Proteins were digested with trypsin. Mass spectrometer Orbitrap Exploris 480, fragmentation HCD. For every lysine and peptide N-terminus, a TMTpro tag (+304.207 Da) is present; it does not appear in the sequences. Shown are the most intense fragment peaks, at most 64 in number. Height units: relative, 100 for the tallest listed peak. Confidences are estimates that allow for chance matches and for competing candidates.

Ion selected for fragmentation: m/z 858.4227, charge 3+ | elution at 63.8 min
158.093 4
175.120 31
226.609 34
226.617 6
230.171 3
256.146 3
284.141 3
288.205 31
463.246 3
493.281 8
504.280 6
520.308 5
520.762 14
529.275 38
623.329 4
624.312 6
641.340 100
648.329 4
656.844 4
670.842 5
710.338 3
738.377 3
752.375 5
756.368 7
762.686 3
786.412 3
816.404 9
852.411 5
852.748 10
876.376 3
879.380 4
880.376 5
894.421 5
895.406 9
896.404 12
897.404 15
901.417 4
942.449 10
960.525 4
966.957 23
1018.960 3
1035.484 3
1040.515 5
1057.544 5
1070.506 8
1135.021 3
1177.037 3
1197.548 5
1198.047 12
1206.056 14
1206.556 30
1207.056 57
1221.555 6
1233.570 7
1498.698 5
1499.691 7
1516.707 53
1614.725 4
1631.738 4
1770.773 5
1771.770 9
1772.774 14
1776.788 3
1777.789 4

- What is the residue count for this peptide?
  Number of residues: 17.

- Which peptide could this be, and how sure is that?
  SQHERDPWYQWDHSELR
Confidence in the match: 0.99

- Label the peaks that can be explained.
  175.120	y1
288.205	y2
504.280	y4
641.340	y5
756.368	y6
942.449	y7
1070.506	y8
1233.570	y9
1516.707	y11
1631.738	y12
894.421	y13^2
520.308	b2
786.412	b4
1057.544	b6
529.275	b6^2
670.842	b8^2
752.375	b9^2
816.404	b10^2
966.957	b12^2
1035.484	b13^2
158.093	y1-NH3
623.329	y5-H2O
624.312	y5-NH3
1498.698	y11-H2O
1499.691	y11-NH3
1018.960	y15-NH3^2
463.246	b5-NH3^2
1040.515	b6-NH3
520.762	b6-NH3^2
1135.021	b15-NH3^2
852.411	parent-H2O^3
852.748	parent-NH3^3
256.146	int PW-CO
284.141	int PW
876.376	int PWYQWD

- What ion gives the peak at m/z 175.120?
  It is y1 at m/z 175.120: the last residue (R), charge 1+.

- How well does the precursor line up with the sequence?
  Compared with the calculated m/z (858.4129), the error amounts to +11.4 ppm.

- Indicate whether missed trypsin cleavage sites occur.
  The missed-cleavage count is 1, with no cut after R5.

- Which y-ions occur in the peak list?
  y1, y2, y4, y5, y6, y7, y8, y9, y11, y12 and y13.